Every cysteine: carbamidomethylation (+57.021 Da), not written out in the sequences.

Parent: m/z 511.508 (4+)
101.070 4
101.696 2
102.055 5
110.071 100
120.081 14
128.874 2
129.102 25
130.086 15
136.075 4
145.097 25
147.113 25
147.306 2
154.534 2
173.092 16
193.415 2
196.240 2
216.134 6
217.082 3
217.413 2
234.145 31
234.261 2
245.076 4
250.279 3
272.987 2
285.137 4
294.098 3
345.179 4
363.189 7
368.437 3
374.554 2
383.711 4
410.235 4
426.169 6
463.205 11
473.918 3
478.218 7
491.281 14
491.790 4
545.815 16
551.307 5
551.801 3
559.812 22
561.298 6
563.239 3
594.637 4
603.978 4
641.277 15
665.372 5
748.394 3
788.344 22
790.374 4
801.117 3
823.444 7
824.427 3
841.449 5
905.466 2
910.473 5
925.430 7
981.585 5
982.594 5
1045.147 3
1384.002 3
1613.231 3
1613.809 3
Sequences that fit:
#1 RPRGVSLTNHHFYDESK, 99%
Calculated monoisotopic mass: 2042.0082 Da
Source protein: Glucosidase 2 subunit beta (PRKCSH, P14314)
Protein's organism: Homo sapiens
Neutral mass: 2042.003 Da
What each peak is: 110.071 imm. H, 234.145 y2, 147.113 y1, 129.102 y1-H2O, 559.812 b10(2+), 788.344 y6, 173.092 y3-H2O(2+), 641.277 y5, 130.086 y1-NH3, 491.281 b9(2+), 120.081 imm. F, 463.205 y7(2+), 478.218 y4, 363.189 y3, 216.134 y2-H2O, 426.169 int. FYD, 102.055 imm. E, 551.307 b10-NH3(2+), 345.179 y3-H2O, 245.076 int. DE, 285.137 int. HF, 136.075 imm. Y, 217.082 int. ES

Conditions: Species: Homo sapiens. Digest: trypsin. MS/MS fragmentation: HCD.